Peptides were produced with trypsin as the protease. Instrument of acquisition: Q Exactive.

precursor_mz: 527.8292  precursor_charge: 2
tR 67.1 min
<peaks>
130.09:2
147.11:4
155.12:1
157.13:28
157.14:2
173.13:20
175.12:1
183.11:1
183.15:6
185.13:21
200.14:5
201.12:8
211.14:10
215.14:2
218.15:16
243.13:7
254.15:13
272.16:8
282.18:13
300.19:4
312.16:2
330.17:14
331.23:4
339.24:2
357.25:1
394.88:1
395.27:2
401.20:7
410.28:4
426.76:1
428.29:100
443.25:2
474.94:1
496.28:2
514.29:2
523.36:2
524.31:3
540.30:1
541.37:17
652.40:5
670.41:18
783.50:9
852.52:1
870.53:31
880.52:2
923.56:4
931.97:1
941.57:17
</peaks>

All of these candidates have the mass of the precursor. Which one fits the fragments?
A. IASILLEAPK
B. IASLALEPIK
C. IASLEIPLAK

C, namely IASLEIPLAK. Ion matches (b and y): 7 for A, 9 for B and 12 for C.

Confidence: 99%
Annotated peaks: 428.29 = y4+; 870.53 = y8+; 157.13 = a2+; 185.13 = b2+; 670.41 = y6+; 541.37 = y5+; 941.57 = y9+; 218.15 = y2+; 330.17 = internal SLE; 254.15 = b3-H2O+; 282.18 = internal PLA; 211.14 = internal IP; 783.50 = y7+; 272.16 = b3+; 201.12 = y2-NH3+; 401.20 = internal ASLE; 243.13 = internal LE; 183.15 = internal IP-CO; 652.40 = y6-H2O+; 200.14 = y2-H2O+; 147.11 = y1+; 331.23 = y3+; 923.56 = y9-H2O+; 410.28 = y4-H2O+; 395.27 = internal IPLA; 443.25 = internal SLEI; 514.29 = b5+; 312.16 = internal SLE-H2O; 215.14 = internal LE-CO; 130.09 = y1-NH3+; 496.28 = b5-H2O+; 852.52 = y8-H2O+; 426.76 = y8-H2O++